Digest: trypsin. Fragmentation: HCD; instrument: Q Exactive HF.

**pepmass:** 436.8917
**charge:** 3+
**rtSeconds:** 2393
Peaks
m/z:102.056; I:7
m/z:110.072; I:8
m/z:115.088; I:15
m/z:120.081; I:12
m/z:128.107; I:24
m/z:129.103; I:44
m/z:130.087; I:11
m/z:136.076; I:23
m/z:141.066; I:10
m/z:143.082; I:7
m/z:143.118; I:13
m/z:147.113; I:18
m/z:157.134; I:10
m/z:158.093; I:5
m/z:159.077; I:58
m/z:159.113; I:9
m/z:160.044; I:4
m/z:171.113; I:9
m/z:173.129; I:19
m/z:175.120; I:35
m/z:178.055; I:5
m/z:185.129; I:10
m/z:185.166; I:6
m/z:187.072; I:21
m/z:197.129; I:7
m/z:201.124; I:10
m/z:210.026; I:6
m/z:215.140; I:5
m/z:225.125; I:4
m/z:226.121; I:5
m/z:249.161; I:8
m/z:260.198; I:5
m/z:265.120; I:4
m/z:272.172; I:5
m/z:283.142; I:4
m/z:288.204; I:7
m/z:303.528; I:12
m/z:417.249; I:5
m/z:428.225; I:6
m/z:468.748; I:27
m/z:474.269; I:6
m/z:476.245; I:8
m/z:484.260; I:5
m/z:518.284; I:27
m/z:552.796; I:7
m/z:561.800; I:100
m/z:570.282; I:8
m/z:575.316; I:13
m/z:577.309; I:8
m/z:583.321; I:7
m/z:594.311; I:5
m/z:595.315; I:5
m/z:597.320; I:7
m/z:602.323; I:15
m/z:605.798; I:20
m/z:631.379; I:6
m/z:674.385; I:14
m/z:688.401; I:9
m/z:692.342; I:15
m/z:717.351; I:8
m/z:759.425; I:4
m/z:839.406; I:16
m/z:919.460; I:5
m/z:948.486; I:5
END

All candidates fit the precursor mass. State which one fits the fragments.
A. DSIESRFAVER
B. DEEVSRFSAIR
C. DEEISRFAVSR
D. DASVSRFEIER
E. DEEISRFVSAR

DASVSRFEIER, candidate D. b and y ions that find a matching peak: 3 for A, 3 for B, 2 for C, 7 for D and 2 for E.

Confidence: 99%
Ions assigned:
561.800,y9^2
159.077,a2
175.120,y1
468.748,y7^2
518.284,y8^2
187.072,b2
120.081,imm F
597.320,y10^2
102.056,imm E
552.796,y9-H2O^2
417.249,y3
158.093,y1-NH3
919.460,y7-NH3